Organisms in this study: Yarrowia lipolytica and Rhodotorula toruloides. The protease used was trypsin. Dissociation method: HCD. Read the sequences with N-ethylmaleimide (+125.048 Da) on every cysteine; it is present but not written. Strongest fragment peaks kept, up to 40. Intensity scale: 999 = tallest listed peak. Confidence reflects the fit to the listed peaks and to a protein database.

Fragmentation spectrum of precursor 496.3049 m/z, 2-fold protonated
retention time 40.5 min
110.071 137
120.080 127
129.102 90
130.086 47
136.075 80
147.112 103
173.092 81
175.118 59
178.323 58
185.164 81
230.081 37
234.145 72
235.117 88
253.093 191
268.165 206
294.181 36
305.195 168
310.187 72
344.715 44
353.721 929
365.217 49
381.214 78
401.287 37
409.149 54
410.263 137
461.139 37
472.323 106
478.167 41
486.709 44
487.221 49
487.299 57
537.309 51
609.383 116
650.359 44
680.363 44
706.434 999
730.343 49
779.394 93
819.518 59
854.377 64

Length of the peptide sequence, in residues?
Its length is 9 residues.

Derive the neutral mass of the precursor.
The m/z less the proton mass (1.00728), all multiplied by 2, is 990.595 Da.

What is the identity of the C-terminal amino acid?
That is arginine (R).

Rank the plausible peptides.
ATIPHAILR, high, 99%

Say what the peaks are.
110.07,Imm-H
173.09,b2
175.12,y1
235.12,PH internal
268.17,b3-H2O
305.20,y5++
353.72,y6++
365.22,b4-H2O
401.29,y3
410.26,y7++
472.32,y4
487.30,p-H2O++
609.38,y5
706.43,y6
819.52,y7

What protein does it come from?
FGENESH: predicted gene_1.280 protein (FGENESH: predicted gene_1.280, A0A0K3C4A6, Rhodotorula toruloides), residues 189 to 197; the same sequence is also encoded elsewhere (other genes: 2).

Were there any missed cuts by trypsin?
No missed cleavages.

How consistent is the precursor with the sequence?
The mass error is -2.2 ppm, as the calculated m/z is 496.3060.